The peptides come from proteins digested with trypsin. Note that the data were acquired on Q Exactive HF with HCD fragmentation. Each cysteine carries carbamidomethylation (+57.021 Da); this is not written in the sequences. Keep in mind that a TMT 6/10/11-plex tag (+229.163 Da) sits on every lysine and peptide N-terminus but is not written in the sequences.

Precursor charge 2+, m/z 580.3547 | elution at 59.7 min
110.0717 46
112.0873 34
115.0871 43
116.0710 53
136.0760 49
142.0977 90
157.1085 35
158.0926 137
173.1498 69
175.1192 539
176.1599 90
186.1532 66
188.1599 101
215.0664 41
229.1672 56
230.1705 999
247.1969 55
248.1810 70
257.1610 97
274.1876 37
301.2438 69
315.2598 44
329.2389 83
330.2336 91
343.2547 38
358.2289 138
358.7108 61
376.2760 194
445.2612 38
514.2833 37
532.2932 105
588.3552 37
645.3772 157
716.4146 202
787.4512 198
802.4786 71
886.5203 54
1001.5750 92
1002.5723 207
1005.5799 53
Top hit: QSSIAAVVR (0.99)
Mods: only the fixed ones
Formula: C47[13C]4H91N14[15N]O15
Monoisotopic mass: 1158.6924 Da
Share of listed intensity explained: 63%
Backbone bonds with an ion: 8 of 8
What each peak is:
110.0717 46 ?
112.0873 34 imm R-17
115.0871 43 ?
116.0710 53 ?
136.0760 49 ?
142.0977 90 ?
157.1085 35 y1-18
158.0926 137 y1-17
173.1498 69 ?
175.1192 539 y1
176.1599 90 ?
186.1532 66 ?
188.1599 101 ?
215.0664 41 ?
229.1672 56 ?
230.1705 999 cleaved tag
247.1969 55 ?
248.1810 70 ?
257.1610 97 y2-17
274.1876 37 y2
301.2438 69 ?
315.2598 44 ?
329.2389 83 ?
330.2336 91 a1
343.2547 38 ?
358.2289 138 b1
358.7108 61 ?
376.2760 194 ?
445.2612 38 b2
514.2833 37 b3-18
532.2932 105 b3
588.3552 37 ?
645.3772 157 b4
716.4146 202 b5
787.4512 198 b6
802.4786 71 y8
886.5203 54 b7
1001.5750 92 ?
1002.5723 207 ?
1005.5799 53 ?